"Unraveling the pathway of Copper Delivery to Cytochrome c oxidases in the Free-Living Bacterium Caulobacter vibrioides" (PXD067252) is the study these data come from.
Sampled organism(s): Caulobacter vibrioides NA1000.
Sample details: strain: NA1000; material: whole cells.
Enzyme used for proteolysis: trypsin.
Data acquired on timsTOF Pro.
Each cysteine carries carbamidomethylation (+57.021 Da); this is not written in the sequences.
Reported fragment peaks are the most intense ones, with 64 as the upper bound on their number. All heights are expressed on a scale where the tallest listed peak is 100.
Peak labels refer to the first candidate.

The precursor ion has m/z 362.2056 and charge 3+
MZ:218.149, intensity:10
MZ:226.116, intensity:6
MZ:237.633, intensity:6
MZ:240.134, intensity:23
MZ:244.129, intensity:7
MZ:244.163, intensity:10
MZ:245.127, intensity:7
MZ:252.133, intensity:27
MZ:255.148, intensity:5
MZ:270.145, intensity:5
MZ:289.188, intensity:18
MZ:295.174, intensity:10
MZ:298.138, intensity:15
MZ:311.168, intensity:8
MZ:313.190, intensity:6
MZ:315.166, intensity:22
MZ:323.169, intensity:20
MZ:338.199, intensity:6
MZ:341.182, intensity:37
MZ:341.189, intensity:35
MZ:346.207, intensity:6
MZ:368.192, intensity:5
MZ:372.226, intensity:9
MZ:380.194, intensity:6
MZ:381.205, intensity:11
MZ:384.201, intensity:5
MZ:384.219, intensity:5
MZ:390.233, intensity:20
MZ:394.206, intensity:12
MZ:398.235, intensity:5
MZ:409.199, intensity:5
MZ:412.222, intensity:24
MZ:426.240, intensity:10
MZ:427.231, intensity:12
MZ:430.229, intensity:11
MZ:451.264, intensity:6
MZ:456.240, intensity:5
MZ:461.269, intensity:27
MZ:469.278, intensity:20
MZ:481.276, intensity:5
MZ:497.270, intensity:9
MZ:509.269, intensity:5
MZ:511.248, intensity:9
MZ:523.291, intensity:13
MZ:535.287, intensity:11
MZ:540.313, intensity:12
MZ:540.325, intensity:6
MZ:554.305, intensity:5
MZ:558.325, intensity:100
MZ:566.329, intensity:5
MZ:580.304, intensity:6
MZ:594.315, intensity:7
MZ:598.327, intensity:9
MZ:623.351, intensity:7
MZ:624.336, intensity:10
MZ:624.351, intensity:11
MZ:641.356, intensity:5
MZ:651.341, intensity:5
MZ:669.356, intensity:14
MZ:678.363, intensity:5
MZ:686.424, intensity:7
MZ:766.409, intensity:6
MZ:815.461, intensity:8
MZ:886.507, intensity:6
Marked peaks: 218.149: y2 +AK; 289.188: y3 +A; 390.233: y4 +T; 461.269: y5 +A; 558.325: y6 +P; 686.424: y7 +K; 815.461: y8 +E; 886.507: y9 +A; 270.145: b3 +TPA; 624.336: b6 +EKP; 372.226: y4-H2O; 540.313: y6-H2O; 252.133: b3-H2O; 509.269: b5-H2O; 226.116: internal ATA-H2O; 244.129: internal ATA; 298.138: internal PAE; 315.166: internal ATAA; 341.182: internal PATA; 412.222: internal PATAA; 523.291: internal PAEKP
Peptide call: TPAEKPATAAK, confident, 99%
Modified residues: none; Elemental formula: C47H81N13O16; Theoretical neutral mass: 1083.5924 Da; Precursor error: +2.3 ppm; Source protein: ATP synthase subunit beta (atpD, Q9A2V9); Protein positions: 4-14; Stretches of unproven order: T1-P2, A10-K11